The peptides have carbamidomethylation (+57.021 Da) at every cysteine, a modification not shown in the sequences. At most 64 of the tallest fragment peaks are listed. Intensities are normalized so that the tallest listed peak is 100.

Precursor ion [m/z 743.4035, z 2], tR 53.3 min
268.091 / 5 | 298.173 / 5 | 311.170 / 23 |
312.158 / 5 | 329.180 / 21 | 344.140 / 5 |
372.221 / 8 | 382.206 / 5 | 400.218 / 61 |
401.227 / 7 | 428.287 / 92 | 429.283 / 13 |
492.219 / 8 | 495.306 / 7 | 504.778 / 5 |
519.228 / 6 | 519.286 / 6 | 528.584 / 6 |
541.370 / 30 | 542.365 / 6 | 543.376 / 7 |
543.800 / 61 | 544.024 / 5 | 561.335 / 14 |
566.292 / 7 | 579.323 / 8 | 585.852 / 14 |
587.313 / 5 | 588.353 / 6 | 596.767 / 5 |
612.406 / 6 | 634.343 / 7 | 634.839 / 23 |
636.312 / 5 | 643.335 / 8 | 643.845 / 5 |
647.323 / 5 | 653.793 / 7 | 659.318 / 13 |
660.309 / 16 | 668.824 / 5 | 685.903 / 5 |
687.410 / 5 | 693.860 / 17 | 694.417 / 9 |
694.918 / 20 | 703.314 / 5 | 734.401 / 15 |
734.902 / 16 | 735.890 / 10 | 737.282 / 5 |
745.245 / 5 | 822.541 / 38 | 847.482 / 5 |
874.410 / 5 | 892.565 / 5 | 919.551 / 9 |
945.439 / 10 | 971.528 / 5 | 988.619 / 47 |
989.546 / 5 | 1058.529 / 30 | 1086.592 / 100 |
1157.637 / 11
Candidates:
1) LSQAPS(+79.97)PLAIPAIK [99%]
Elemental formula: C65H113N16O21P | Monoisotopic mass: 1484.8004 Da | Precursor error: -5.3 ppm | Share of listed intensity explained: 71% | Bonds covered: 7 of 13 | Protein match: Nuclear factor related to kappa-B-binding protein (NFRKB, Q6P4R8) | Neutral mass: 1484.792 Da | Cleavage: one end was not made by the enzyme | Residues the ladder does not order: L1-Q3, P7-L8, P11-K14
Peak assignments:
1086.592  y10
428.287  y4
400.218  b4
543.800  y10^2
988.619  y10-98
822.541  y8
541.370  y5
1058.529  b10
311.170  b3-18
634.839  y12-17^2
329.180  b3
734.902  parent-17^2
734.401  parent-18^2
659.318  internal PS(+79.97)PLAI
1157.637  y11
945.439  b9
694.417  parent-98^2
372.221  a4
579.323  y11^2
566.292  b6-98
634.343  y12-18^2
612.406  y6
971.528  y9-18
382.206  b4-18
989.546  y9
874.410  b8
312.158  b3-17

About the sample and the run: Biological source: Homo sapiens. Protease for the digest: trypsin. These spectra were measured on autoflex.